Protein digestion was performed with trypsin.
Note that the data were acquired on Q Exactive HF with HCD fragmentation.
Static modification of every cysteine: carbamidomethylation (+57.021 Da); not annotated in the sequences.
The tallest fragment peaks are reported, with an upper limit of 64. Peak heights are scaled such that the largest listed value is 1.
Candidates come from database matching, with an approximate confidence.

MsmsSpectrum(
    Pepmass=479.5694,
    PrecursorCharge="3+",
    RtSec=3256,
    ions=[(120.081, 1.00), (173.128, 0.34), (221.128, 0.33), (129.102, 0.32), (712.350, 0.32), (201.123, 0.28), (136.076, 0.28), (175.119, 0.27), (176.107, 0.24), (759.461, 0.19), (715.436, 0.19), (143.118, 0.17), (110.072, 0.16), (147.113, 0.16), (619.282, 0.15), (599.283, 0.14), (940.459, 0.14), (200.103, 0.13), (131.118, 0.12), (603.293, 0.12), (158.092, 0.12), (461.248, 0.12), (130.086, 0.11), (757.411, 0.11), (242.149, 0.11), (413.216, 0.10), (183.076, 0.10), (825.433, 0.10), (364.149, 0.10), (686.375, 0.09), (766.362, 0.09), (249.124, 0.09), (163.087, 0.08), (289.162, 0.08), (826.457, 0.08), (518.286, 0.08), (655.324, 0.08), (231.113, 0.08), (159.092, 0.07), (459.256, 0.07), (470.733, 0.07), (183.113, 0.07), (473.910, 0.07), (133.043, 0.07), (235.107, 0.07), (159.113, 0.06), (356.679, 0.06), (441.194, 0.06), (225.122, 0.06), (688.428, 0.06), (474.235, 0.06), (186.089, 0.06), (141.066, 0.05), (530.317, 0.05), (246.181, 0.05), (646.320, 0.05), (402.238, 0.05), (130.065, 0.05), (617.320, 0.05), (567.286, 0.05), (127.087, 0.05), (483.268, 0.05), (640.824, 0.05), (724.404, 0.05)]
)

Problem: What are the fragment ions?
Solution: immonium F = 120.081 | a2 = 221.128 | y7 = 712.350 | y1 = 175.119 | immonium H = 110.072 | y9 = 940.459 | y1-NH3 = 158.092 | y4 = 461.248 | y8++ = 413.216 | y8 = 825.433 | TFD internal = 364.149 | b2 = 249.124 | y6 = 655.324 | b2-H2O = 231.113 | y9++ = 470.733 | y7++ = 356.679

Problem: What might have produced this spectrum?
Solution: FTTFDLGGHSQAR
P(correct): 0.99
Next best: none

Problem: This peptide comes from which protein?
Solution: small monomeric GTPase (GEV33_007784, A0A8J6LCR4), residues 3 to 15.

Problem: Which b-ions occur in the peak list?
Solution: b2.

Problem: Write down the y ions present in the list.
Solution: y1, y4, y6, y7, y8 and y9.